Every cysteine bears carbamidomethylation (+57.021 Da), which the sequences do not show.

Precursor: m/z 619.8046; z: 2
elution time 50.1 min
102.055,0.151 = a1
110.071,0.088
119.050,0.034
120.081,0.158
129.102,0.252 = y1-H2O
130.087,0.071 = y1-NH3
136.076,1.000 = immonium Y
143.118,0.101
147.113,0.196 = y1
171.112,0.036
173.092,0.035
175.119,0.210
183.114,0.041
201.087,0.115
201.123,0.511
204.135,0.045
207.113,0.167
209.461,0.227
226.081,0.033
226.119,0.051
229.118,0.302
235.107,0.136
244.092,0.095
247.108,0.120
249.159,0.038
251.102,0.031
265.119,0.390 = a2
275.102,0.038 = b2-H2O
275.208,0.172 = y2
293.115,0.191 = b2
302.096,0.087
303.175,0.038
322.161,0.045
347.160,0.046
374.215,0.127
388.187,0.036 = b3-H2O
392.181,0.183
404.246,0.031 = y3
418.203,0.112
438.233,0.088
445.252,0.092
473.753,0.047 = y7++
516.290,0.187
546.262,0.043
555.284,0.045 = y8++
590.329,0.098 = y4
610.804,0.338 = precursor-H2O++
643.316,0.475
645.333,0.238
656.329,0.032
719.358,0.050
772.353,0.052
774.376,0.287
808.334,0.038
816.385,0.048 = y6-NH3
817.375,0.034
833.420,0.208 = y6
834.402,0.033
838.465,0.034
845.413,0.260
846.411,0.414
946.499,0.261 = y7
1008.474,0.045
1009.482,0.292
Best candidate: EYLNEWEKK (prob. 99%)
Mods: none
Elemental formula: C57H83N13O18
Calculated monoisotopic mass: 1237.5979 Da
Cleavages seen: 7 of 8
Neutral mass: 1237.595 Da
Probable co-eluting peptide: DLYAEEAAAQR, 2+, precursor 618.79. Ions: 175.12: y1, 229.12: b2, 303.18: y2, 374.22: y3, 392.18: b3, 445.25: y4, 516.29: y5, 645.33: y6, 774.38: y7, 845.41: y8, 1008.47: y9

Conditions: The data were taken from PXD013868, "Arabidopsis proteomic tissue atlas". The sample comes from Arabidopsis thaliana. Recorded for this sample: strain: Columbia-0; genotype: wild type. Digestion of the proteins employed trypsin. Instrument: Q Exactive HF, HCD.